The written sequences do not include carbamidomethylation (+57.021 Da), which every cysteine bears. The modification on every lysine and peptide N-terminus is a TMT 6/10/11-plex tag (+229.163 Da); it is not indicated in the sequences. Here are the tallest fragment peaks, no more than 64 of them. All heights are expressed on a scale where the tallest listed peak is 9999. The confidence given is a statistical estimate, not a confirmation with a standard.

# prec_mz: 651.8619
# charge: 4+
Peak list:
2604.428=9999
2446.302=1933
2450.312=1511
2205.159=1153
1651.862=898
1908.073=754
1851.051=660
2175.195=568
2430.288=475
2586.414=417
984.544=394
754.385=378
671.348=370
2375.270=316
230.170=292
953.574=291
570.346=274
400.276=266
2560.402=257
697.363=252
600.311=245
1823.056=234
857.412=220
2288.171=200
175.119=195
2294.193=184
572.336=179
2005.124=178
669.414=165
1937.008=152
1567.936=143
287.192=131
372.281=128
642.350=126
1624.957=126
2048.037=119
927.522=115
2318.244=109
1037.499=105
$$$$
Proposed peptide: GLP[Oxidation]GVAGRP[Oxidation]GAKGP[Oxidation]EGPP[Oxidation]GPTGR (35%)
Annotation: prec 2604.43 | y21 2205.16 | y15 1651.86 | b16 1908.07 | b15 1851.05 | b19 2175.20 | y8 754.39 | cleaved tag 230.17 | b8 953.57 | b4 570.35 | b2 400.28 | y7 697.36 | y6 600.31 | a15 1823.06 | y1 175.12 | b17 2005.12 | b5 669.41 | b1 287.19 | a2 372.28 | y22 2318.24

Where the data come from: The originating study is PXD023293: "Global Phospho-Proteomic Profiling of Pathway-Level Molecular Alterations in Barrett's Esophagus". The analysed material came from Homo sapiens. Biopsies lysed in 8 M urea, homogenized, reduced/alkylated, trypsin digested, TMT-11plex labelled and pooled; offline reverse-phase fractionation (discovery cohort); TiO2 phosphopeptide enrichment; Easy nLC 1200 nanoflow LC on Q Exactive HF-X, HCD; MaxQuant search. The sample: material: esophageal biopsy; multiplexed: Barrett's esophagus, paired adjacent normal and non-Barrett's control biopsies. The peptides come from proteins digested with trypsin. Acquired on Q Exactive HF-X. These are deconvoluted peaks, so an ion of higher charge, the precursor included, can appear at its 1+ m/z.